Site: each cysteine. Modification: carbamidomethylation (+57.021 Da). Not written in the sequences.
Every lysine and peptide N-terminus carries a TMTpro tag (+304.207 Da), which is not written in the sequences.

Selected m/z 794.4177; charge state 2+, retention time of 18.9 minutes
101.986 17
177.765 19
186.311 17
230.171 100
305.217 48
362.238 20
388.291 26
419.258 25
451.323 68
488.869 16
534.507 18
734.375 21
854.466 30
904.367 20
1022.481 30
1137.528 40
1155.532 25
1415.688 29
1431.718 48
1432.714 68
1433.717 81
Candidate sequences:
1. GGSGGNSSNDK	0.99
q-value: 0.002; Protein match: Dystrophia myotonica WD repeat-containing protein (Dmwd, Q08274); Taxon: Mus musculus; Neutral mass: 1586.821 Da; Order not shown by the fragments: S3-N6, S7-N9
Peak labels: 451.323 (y1); 854.466 (y5); 362.238 (b1); 419.258 (b2); 734.375 (b6); 1022.481 (b9); 1137.528 (b10); 305.217 (intact tag)

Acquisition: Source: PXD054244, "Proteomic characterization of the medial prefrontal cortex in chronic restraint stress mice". Derived from Mus musculus. The sample: material: medial prefrontal cortex. Proteolysis: trypsin. The instrument used was Orbitrap Fusion Lumos.